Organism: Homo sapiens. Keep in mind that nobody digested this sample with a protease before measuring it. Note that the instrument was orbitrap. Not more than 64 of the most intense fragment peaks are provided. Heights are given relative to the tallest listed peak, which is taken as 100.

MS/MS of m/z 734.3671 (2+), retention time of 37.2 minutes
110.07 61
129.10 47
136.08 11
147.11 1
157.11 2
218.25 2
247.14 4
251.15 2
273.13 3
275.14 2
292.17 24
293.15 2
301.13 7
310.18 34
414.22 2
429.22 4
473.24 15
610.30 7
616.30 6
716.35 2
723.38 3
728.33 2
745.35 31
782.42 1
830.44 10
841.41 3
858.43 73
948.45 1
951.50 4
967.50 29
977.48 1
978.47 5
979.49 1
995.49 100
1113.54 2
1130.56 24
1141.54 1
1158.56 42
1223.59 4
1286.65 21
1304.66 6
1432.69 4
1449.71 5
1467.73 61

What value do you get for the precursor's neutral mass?
It comes to 1466.720 Da, via (m/z − 1.00728) × 2.

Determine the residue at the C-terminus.
Y, tyrosine.

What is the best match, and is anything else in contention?
RTQTEELHYKY, probability 99%

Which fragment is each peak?
995.49 -> b8, 858.43 -> b7, 110.07 -> imm(H), 1467.73 -> precursor, 1158.56 -> b9, 310.18 -> y2, 745.35 -> b6, 967.50 -> a8, 292.17 -> y2-H2O, 1130.56 -> a9, 1286.65 -> b10, 473.24 -> y3, 136.08 -> imm(Y), 830.44 -> a7, 301.13 -> int. HY, 610.30 -> y4, 616.30 -> b5, 978.47 -> b8-NH3, 429.22 -> int. HYK, 841.41 -> b7-NH3, 723.38 -> y5, 273.13 -> int. HY-CO, 293.15 -> y2-NH3, 414.22 -> int. LHY, 251.15 -> int. LH, 728.33 -> b6-NH3, 977.48 -> b8-H2O

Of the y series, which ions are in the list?
y2, y3, y4 and y5.

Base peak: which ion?
The peak at m/z 995.49 is assigned to b8, which represents the first 8 residues (RTQTEELH), charge 1+.